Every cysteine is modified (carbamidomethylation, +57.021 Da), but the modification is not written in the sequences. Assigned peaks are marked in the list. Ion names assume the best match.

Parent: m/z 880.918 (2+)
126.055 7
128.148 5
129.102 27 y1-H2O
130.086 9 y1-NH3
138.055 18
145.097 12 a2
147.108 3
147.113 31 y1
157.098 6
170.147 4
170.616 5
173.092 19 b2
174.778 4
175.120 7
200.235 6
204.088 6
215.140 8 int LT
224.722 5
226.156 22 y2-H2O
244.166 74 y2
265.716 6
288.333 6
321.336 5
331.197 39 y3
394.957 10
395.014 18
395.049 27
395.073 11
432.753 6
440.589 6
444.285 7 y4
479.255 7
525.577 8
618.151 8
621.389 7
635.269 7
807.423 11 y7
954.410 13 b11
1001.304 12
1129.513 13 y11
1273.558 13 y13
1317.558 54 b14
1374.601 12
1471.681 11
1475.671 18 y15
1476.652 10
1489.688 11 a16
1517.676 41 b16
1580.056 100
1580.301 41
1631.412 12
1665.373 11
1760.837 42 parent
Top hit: TALTTGSGGADSFEISPK, carrying a sodium ion in place of a proton (+21.982 Da) at an undetermined site
Assignment confidence: strong, 90%
Runners-up: n/a
Neutral mass: 1759.821 Da

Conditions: Sampled organism(s): Schistosoma mansoni. Conditions of this sample: material: esophageal fragment; time: adult, 45 days after mouse infection. Proteins were digested with trypsin.